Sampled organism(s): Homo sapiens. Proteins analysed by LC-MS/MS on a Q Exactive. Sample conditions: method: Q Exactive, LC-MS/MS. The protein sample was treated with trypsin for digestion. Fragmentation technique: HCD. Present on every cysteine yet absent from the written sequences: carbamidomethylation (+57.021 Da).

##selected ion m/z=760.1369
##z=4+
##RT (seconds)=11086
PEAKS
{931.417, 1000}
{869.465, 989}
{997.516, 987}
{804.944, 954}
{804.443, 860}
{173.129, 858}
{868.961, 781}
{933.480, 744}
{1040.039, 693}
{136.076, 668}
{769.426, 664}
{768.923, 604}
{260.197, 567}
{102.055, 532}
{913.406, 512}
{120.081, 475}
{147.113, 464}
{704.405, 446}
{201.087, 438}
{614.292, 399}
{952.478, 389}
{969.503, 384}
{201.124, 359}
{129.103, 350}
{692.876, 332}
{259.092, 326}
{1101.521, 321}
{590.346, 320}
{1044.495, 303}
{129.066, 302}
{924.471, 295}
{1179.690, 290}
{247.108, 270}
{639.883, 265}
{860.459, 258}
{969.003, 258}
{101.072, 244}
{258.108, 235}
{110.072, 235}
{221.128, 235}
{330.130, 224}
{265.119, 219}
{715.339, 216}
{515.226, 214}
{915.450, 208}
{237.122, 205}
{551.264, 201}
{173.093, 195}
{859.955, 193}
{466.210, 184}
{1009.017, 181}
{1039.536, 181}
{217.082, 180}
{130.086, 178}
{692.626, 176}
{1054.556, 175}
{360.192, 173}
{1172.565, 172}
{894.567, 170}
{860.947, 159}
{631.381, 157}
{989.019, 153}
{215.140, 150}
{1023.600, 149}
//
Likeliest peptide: TFEHVTSEIGAEEAEEVGVEHLLRDIK
Conf.: 0.99
Calculated mass: 3036.5040 Da | Explained intensity: 81% | Cleavages seen: 16 of 26 | Protein match: 26S proteasome non-ATPase regulatory subunit 7 (PSMD7, P51665) | Position in protein: 154-180 | Order taken from the database: T1-H4, S7-E8, G18-V19, E20-D25
Peak labels:
147.113 y1
260.197 y2
1023.600 y8
1179.690 y10
590.346 y10^2
639.883 y11^2
704.405 y12^2
768.923 y13^2
804.443 y14^2
868.961 y15^2
933.480 y16^2
969.003 y17^2
997.516 y18^2
515.226 b4
614.292 b5
715.339 b6
931.417 b8
466.210 b8^2
1044.495 b9
1101.521 b10
551.264 b10^2
1172.565 b11
129.103 y1-H2O
130.086 y1-NH3
859.955 y15-H2O^2
860.459 y15-NH3^2
924.471 y16-H2O^2
913.406 b8-H2O
221.128 a2
101.072 internal GA-CO
129.066 internal GA
173.093 internal AE-CO
173.129 internal VT-CO
201.087 internal AE
201.124 internal VT
217.082 internal SE
258.108 internal GAE
259.092 internal EE
330.130 internal AEE
102.055 imm(E)
110.072 imm(H)
120.081 imm(F)
769.426 y13^2 iso1
804.944 y14^2 iso1
869.465 y15^2 iso1
969.503 y17^2 iso1